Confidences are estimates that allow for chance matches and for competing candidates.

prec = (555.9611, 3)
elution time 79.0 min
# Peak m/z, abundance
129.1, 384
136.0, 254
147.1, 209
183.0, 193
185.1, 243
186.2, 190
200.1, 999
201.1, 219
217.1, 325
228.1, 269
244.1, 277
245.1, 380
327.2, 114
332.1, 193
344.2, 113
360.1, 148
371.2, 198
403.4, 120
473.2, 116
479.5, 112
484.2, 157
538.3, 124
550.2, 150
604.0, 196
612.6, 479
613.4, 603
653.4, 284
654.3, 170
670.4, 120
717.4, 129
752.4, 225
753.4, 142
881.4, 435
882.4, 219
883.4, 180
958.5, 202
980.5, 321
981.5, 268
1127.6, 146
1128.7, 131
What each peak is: {"y1 +K": 147.1, "y3 +GK": 332.1, "y6 +CFA": 653.4, "y7 +V": 752.4, "y8 +E": 881.4, "y9 +V": 980.5, "y10 +F": 1127.6, "y11^2 +P": 612.6, "y12^2 +D": 670.4, "b2 +NL": 228.1, "y1-H2O": 129.1, "a2": 200.1, "b3 or y6^2": 327.2, "y7 13C": 753.4, "y8 13C": 882.4, "y10 13C": 1128.7}
Proposed peptide: NLVDPFVEVCFAGKK (almost certain, 99%)
Mods: none
Monoisotopic mass: 1664.8596 Da
Mass error: +1.1 ppm
Intensity explained: 48%
Cleavages seen: 10 of 14
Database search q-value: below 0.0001
Residues the ladder does not order: N1-L2, C10-A12, G13-K14

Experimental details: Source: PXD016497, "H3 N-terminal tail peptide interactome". Origin (species): Xenopus laevis. The sample: material: egg extract; extract: biotinylated H3.3 N-terminal tail peptide pull-down, streptavidin beads. Proteolysis: trypsin. These are HCD spectra acquired on Orbitrap Fusion. Fragments were measured at unit resolution, so match them within 0.5 m/z.